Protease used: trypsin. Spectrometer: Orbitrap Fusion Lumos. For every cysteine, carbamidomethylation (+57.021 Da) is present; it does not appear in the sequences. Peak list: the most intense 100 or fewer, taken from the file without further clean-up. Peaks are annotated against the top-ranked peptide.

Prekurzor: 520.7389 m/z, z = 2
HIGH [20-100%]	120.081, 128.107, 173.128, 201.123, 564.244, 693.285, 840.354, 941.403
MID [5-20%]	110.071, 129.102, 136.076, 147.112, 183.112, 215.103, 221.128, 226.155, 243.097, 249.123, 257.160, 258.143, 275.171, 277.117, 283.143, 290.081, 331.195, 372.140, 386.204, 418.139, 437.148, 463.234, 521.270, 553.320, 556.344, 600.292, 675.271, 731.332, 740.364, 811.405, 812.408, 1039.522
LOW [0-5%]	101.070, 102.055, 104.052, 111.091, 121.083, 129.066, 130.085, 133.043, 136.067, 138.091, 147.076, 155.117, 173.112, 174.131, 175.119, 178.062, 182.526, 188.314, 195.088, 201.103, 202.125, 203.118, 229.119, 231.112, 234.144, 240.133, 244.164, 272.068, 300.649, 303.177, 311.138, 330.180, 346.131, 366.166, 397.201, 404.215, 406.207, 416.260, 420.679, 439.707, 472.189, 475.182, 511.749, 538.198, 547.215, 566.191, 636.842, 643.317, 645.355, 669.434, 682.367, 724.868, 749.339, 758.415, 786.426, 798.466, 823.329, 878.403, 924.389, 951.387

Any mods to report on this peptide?
No, none.

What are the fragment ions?
147.112 is y1 +K, 275.171 is y2 +Q, 404.215 is y3 +E, 564.244 is y4 +C, 693.285 is y5 +E, 840.354 is y6 +F, 420.679 is y6^2, 941.403 is y7 +T, 201.123 is b2 +VT, 129.102 is y1-H2O, 130.085 is y1-NH3, 257.160 is y2-H2O, 258.143 is y2-NH3, 386.204 is y3-H2O, 547.215 is y4-NH3, 675.271 is y5-H2O, 823.329 is y6-NH3, 183.112 is b2-H2O, 330.180 is b3-H2O, 173.128 is a2, 221.128 is int. TF-CO, 231.112 is int. TF-H2O, 249.123 is int. TF, 272.068 is int. EC-H2O, 277.117 is int. FE, 290.081 is int. EC, 418.139 is int. CEQ, 437.148 is int. FEC, 538.198 is int. TFEC, 566.191 is int. FECE, 101.070 is immonium Q, 102.055 is immonium E, 120.081 is immonium F, 133.043 is immonium C(cam), 121.083 is immonium F+i, 174.131 is a2+i, 202.125 is b2+i

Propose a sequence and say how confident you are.
VTFECEQK (firm)

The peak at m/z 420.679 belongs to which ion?
The peak at m/z 420.679 belongs to y6^2, i.e. the last 6 residues (FECEQK), charge 2+.

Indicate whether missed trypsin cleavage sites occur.
Missed cleavages: none.

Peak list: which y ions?
y1, y2, y3, y4, y5, y6 and y7.